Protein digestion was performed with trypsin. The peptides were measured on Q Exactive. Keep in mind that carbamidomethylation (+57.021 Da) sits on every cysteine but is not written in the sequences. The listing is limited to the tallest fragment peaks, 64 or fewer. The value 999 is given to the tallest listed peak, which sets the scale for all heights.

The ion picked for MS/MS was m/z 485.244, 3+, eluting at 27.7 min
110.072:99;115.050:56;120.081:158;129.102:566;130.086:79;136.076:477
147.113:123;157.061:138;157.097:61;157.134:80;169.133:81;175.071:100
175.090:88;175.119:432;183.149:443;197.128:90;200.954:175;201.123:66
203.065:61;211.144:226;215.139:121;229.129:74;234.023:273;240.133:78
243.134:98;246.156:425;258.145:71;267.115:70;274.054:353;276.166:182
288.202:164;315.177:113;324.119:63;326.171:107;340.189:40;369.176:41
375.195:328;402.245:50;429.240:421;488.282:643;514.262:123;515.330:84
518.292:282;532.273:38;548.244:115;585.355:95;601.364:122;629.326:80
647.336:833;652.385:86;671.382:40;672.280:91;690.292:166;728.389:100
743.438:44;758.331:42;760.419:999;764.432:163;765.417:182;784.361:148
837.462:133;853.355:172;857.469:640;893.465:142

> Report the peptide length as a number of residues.
It has 12 residues.

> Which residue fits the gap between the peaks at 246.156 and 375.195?
Delta = 129.039; match: glutamate (E) (residue mass 129.043).

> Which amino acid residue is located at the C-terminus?
R = arginine.

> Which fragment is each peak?
y1 (175.119), y2 (246.156), y3 (375.195), y4 (488.282), y5 (601.364), y6 (764.432), y7 (893.465), b2 (203.065), b6 (690.292), b7 (853.355), y2-NH3 (229.129), b6-H2O (672.280), a2 (175.071), immonium Y (136.076)

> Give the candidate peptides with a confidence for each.
SDTEKEYILEAR, near certain, 99%
Another precursor seems to contribute: IPLELETR, 2+, precursor 485.78. Ions: b2 (211.144), y2 (276.166), y4 (518.292), y5 (647.336), y6 (760.419), y7 (857.469)